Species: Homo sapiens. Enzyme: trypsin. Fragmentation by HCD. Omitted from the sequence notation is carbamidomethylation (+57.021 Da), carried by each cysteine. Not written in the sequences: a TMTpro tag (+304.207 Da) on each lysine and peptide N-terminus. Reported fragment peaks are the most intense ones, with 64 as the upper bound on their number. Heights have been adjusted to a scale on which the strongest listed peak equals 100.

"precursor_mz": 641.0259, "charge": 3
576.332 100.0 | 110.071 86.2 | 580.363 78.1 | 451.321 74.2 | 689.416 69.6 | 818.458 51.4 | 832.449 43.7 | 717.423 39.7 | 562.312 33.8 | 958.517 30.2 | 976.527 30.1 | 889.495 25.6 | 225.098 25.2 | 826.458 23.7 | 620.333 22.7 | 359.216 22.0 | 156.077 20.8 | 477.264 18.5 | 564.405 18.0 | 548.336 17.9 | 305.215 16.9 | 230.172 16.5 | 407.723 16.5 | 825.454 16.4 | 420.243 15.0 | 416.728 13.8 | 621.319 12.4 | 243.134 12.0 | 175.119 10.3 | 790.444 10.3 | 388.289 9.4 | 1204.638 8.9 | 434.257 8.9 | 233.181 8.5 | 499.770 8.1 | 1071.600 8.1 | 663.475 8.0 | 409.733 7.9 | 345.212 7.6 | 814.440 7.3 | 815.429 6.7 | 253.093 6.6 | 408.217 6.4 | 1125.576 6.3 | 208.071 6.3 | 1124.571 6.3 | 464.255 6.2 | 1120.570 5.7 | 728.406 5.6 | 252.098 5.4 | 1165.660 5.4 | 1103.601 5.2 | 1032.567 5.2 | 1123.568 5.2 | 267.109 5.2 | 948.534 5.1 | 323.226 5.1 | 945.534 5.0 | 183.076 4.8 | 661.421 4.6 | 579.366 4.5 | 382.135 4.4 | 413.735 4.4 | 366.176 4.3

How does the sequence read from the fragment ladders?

Converting the precursor at m/z 641.0259 (3+) to neutral mass gives 1920.056 Da.

y ladder from the C-terminus, baseline water + proton = 19.018:
y1 451.321: +432.303 = K(+304.21)
y2 580.363: +129.042 = E
y3 717.423: +137.060 = H
y4 832.449: +115.026 = a gap consistent with D
y5 945.534: +113.085 = L/I
y6 1032.567: +87.033 = S
y7 1103.601: +71.034 = A
What is left from the last y ion to MH+: 817.46 = an unresolved gap

The b series goes from the N-terminus, and its starting value is a proton (1.007):
b1 420.243: +419.236 = D with the terminal +304.21
b2 477.264: +57.021 = G
b3 576.332: +99.068 = V
b4 689.416: +113.084 = L/I
b5 818.458: +129.042 = E
b6 889.495: +71.037 = A
b7 976.527: +87.032 = S
b9 1204.638: +228.111 = a gap that may be D + L/I, or E + V, or M + P (this step gives no order)
Last b ion to MH+ minus water: 698.41 = an unresolved gap

These singly charged ions give only part of the sequence: DGVLEASL{115.026}HEK. Mass does not tell L from I, so L stands for either.

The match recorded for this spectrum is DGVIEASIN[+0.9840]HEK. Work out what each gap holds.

115.026 Da is N[+0.9840], whose residues add up to 115.027.
Peptide mass: 1920.045 Da (calculated).

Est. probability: 99%
Fragment ions:
- b3, 576.332
- H immonium, 110.071
- y2, 580.363
- y1, 451.321
- b4, 689.416
- b5, 818.458
- y4, 832.449
- y3, 717.423
- b7-H2O, 958.517
- b7, 976.527
- b6, 889.495
- internal N[+0.9840]H-CO, 225.098
- y3++, 359.216
- b2, 477.264
- a3, 548.336
- cleaved tag, 305.215
- y4-H2O++, 407.723
- b1, 420.243
- y4++, 416.728
- internal IE, 243.134
- b9, 1204.638
- b8-H2O, 1071.600
- y4-H2O, 814.440
- y4-NH3, 815.429
- internal N[+0.9840]H, 253.093
- y4-NH3++, 408.217
- y7, 1103.601
- y6, 1032.567
- internal HE, 267.109
- a7, 948.534
- y5, 945.534
- a4, 661.421
- internal N[+0.9840]HE, 382.135
- internal IN[+0.9840]H, 366.176